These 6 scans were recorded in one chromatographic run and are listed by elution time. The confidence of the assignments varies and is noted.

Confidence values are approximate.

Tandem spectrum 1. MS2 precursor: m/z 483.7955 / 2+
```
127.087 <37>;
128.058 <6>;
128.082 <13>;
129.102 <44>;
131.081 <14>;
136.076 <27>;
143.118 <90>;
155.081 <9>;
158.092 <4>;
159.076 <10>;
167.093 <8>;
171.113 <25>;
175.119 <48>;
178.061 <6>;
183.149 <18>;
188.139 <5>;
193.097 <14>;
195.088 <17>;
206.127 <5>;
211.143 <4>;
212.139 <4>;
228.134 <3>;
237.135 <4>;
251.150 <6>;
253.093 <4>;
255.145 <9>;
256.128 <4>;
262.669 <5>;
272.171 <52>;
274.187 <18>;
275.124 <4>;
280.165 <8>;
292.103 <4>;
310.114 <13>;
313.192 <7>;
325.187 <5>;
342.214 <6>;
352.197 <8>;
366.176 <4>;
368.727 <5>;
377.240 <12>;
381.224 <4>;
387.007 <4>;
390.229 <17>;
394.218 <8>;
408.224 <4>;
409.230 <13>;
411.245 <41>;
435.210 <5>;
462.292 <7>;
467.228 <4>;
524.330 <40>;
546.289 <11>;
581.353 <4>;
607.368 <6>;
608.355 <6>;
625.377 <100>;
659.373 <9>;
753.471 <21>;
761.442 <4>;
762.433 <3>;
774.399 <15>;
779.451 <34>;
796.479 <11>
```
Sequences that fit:
#1 GLK[Carbamyl]TLHVR, 0.90
Modified residues: carbamylation on K3 | Formula: C42H75N15O11 | Calculated monoisotopic mass: 965.5770 Da | Explained intensity: 51% | Residues the ladder does not order: G1-L2
Interpreted peaks: 625.377 y5 | 143.118 a2 | 175.119 y1 | 411.245 y3 | 524.330 y4 | 779.451 y6-NH3 | 171.113 b2 | 274.187 y2 | 390.229 y6-NH3^2 | 796.479 y6 | 394.218 y3-NH3 | 352.197 internal TLH | 313.192 y5^2 | 342.214 b3 | 608.355 y5-NH3 | 251.150 internal LH | 607.368 y5-H2O | 325.187 b3-NH3 | 262.669 y4^2 | 158.092 y1-NH3 | 237.135 internal HV

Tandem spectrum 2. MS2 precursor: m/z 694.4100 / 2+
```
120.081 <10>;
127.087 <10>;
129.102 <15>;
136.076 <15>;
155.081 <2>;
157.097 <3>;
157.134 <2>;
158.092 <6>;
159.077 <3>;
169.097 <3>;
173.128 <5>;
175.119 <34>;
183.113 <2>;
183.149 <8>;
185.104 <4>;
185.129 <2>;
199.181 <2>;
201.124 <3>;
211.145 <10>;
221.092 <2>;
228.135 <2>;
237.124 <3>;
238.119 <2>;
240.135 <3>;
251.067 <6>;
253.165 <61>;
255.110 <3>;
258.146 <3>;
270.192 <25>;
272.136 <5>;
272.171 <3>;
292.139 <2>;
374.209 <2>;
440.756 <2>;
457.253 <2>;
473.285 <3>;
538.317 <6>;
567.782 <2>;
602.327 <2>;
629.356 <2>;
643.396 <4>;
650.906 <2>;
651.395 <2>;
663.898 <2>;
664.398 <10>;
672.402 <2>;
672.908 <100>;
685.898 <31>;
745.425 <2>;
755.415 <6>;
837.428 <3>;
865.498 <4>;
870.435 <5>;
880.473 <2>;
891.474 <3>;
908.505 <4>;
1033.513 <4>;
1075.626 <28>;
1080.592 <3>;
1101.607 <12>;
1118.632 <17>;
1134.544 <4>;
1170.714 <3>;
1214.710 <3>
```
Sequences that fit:
#1 LRPLYTK[Carbamyl]ALNR, 0.90
Modified residues: carbamylation on K7 | Formula: C62H106N20O16 | Calculated monoisotopic mass: 1386.8096 Da | Explained intensity: 47% | Residues the ladder does not order: L1-R2, P3-L4, T6-K7, A8-N10
Interpreted peaks: 253.165 b2-NH3 | 175.119 y1 | 685.898 parent-NH3^2 | 270.192 b2 | 1118.632 y9 | 136.076 immonium Y | 1101.607 y9-NH3 | 211.145 internal PL | 183.149 internal PL-CO | 158.092 y1-NH3 | 272.136 y2-NH3 | 908.505 y7 | 643.396 b5 | 891.474 y7-NH3 | 473.285 y4 | 228.135 internal LN | 629.356 y10-NH3^2 | 745.425 y6 | 185.129 internal AL | 157.134 internal AL-CO | 374.209 internal PLY

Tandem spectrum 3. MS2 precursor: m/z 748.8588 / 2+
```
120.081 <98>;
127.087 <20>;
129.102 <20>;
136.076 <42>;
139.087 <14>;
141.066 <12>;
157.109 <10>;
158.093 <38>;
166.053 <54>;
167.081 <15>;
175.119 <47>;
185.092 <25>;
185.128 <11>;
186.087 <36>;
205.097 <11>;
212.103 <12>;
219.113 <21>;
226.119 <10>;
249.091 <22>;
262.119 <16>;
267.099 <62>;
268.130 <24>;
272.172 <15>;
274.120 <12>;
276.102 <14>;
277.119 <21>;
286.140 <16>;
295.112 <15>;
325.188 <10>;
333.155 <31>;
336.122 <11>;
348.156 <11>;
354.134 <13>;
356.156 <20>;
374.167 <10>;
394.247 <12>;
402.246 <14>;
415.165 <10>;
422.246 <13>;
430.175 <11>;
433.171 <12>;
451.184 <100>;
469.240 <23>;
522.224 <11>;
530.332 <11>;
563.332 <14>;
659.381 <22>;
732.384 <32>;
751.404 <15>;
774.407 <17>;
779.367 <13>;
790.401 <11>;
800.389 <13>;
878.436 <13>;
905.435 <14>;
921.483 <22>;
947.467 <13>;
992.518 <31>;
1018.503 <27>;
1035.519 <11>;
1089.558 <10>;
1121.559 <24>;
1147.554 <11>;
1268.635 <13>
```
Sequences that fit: no reliable match

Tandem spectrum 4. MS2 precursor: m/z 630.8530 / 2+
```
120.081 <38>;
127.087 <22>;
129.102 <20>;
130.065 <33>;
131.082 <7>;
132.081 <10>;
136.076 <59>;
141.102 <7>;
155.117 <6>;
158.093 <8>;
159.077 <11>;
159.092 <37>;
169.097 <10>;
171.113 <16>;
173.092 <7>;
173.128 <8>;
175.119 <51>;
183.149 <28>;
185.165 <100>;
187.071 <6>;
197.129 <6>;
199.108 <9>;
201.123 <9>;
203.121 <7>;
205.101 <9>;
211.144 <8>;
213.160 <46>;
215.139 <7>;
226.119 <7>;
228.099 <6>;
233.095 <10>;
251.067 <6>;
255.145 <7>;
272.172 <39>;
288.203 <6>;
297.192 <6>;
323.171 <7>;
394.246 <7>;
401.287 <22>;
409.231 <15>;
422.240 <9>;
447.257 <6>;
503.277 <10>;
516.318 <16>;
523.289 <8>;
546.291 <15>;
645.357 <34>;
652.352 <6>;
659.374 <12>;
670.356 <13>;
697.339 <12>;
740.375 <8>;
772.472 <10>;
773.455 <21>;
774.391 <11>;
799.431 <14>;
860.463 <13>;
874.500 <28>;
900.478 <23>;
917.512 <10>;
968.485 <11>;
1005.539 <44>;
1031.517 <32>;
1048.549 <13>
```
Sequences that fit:
#1 LVMTK[Carbamyl]EDLLR, 0.55
#2 [Carbamyl]-LVMTKEDLLR, 0.10
The fragments leave the site open.
Interpreted peaks for the leading candidate: 185.165 a2 | 175.119 y1 | 213.160 b2 | 645.357 y5 | 1031.517 y8-NH3 | 900.478 y7-NH3 | 401.287 y3 | 516.318 y4 | 799.431 y6-NH3 | 1048.549 y8 | 917.512 y7 | 158.093 y1-NH3 | 288.203 y2

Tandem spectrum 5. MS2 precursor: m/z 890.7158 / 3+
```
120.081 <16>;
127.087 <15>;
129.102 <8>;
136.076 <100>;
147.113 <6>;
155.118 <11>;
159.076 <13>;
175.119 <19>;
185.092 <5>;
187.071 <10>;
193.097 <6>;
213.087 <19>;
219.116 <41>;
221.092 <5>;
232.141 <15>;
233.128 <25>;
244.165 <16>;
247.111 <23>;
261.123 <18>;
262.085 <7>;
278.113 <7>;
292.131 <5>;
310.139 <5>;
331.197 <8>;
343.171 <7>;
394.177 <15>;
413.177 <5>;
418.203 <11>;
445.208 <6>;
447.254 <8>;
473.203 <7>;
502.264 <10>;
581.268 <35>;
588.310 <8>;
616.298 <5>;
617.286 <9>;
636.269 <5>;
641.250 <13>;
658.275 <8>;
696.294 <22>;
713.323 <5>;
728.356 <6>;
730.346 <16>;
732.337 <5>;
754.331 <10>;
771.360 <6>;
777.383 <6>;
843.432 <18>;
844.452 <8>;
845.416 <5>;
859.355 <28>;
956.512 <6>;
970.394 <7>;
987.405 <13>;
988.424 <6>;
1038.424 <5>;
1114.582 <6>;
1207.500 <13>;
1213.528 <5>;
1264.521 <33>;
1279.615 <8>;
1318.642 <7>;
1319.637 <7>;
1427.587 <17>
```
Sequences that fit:
#1 DAEGNK[Carbamyl]IPDPYYGGYQYDYGEGR, 0.90
Modified residues: carbamylation on K6 | Formula: C118H160N30O42 | Calculated monoisotopic mass: 2669.1306 Da | Explained intensity: 59% | Residues the ladder does not order: D1-A2, E3-K6, P8-Y11, G14-Y15, G20-E21
Interpreted peaks: 136.076 immonium Y | 581.268 y5 | 1264.521 y11 | 859.355 y7 | 233.128 internal PY-CO | 696.294 y6 | 213.087 internal PD | 175.119 y1 | 261.123 internal PY | 1427.587 y12 | 232.141 y2 | 159.076 a2 | 641.250 b6-NH3 | 987.405 y8 | 1207.500 y10 | 418.203 y4 | 754.331 b7-NH3 | 187.071 b2 | 658.275 b6 | 970.394 y8-NH3 | 473.203 internal PDPY | 343.171 y3-H2O | 278.113 internal YGG | 193.097 internal YG-CO | 771.360 b7 | 221.092 internal YG | 636.269 internal PDPYY | 185.092 internal PD-CO | 292.131 internal YQ | 310.139 internal PDP

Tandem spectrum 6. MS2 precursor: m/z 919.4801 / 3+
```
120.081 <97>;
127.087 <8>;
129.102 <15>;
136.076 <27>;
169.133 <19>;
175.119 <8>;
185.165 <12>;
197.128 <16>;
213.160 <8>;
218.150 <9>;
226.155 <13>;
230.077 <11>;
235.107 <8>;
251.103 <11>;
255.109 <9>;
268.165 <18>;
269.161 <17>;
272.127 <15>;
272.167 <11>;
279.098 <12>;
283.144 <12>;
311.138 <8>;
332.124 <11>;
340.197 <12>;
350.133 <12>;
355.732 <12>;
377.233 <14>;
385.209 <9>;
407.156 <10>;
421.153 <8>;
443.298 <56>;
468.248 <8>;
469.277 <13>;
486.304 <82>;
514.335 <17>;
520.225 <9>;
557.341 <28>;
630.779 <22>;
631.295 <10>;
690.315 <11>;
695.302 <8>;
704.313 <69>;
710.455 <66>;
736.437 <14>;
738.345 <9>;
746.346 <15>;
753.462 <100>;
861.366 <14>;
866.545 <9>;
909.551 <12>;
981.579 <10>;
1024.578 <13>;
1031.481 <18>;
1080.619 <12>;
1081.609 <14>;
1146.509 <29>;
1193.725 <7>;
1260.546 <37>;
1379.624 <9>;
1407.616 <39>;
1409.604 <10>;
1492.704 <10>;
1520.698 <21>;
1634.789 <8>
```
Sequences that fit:
#1 DRPVYDDGLDNFILVDGVPVAPK[Carbamyl]AK, 0.90
Modified residues: carbamylation on K23 | Formula: C124H194N32O39 | Calculated monoisotopic mass: 2755.4181 Da | Explained intensity: 70% | Residues the ladder does not order: D1-D6, G8-L9, L14-V15, G17-V18, P19-V20, P22-K23, A24-K25
Interpreted peaks: 753.462 y7 | 120.081 immonium F | 486.304 y4 | 704.313 b12^2 | 1407.616 b12 | 1260.546 b11 | 1146.509 b10 | 557.341 y5 | 136.076 immonium Y | 630.779 b11^2 | 1520.698 b13 | 169.133 internal PV-CO | 1031.481 b9 | 268.165 internal PVA | 269.161 internal PK[Carbamyl] | 197.128 internal PV | 272.127 internal VDG | 129.102 y1-H2O | 746.346 b6 | 377.233 y7^2 | 736.437 y7-NH3 | 861.366 b7 | 1024.578 y10 | 469.277 y4-NH3 | 279.098 internal YD | 185.165 internal LV-CO | 340.197 internal APK[Carbamyl] | 909.551 y9 | 230.077 internal DN | 251.103 internal YD-CO | 1492.704 a13 | 1379.624 a12 | 385.209 internal LVDG | 255.109 b2-NH3 | 218.150 y2 | 695.302 b12-H2O^2 | 213.160 internal LV

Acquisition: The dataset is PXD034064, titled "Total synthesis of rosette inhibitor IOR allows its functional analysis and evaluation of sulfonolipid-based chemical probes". The study examines the function and protein binding partners of the bacterial sulfonolipid IOR-1A, an inhibitor of rosette formation in the choanoflagellate Salpingoeca rosetta. Synthetic photoaffinity IOR probes were applied to live cells or lysates of S. rosetta and of the bacteria Algoriphagus machipongonensis and Echinicola pacifica. After UV crosslinking, probe-bound proteins were enriched and identified by chemical proteomics. Digested with trypsin.